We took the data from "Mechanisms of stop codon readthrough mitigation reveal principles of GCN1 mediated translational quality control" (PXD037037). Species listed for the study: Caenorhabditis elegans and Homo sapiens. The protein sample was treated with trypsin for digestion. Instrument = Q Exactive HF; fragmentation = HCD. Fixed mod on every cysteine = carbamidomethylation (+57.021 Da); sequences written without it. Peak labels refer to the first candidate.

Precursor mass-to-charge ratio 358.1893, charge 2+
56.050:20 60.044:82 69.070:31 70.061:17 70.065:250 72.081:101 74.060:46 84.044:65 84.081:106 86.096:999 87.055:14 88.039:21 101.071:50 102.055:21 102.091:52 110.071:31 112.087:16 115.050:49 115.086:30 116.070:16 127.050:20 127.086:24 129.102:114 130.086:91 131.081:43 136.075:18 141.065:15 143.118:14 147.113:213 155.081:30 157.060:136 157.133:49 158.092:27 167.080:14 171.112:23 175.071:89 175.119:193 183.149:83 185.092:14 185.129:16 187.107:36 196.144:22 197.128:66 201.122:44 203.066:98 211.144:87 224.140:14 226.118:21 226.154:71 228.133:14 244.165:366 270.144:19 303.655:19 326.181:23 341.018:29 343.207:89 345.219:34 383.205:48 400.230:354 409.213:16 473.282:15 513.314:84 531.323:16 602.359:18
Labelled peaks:
a1: 60.044
immonium P: 70.065
immonium L/I: 86.096
immonium D: 88.039
immonium R-NH3: 112.087
internal-GP-CO: 127.086
internal-IG-CO: 143.118
internal-GP: 155.081
y1-NH3: 158.092
internal-IG: 171.112
a2: 175.071
y1: 175.119
b2: 203.066
internal-GPA: 226.118
y3-NH3: 326.181
y3: 343.207
y4-NH3: 383.205
y4: 400.230
y5: 513.314
Interpretation: SDIGPAR
Confidence: good
Modified residues: none; Precursor mass error: -2.8 ppm; Intensity explained: 51%; Backbone bonds with an ion: 4 of 6; Neutral mass: 714.364 Da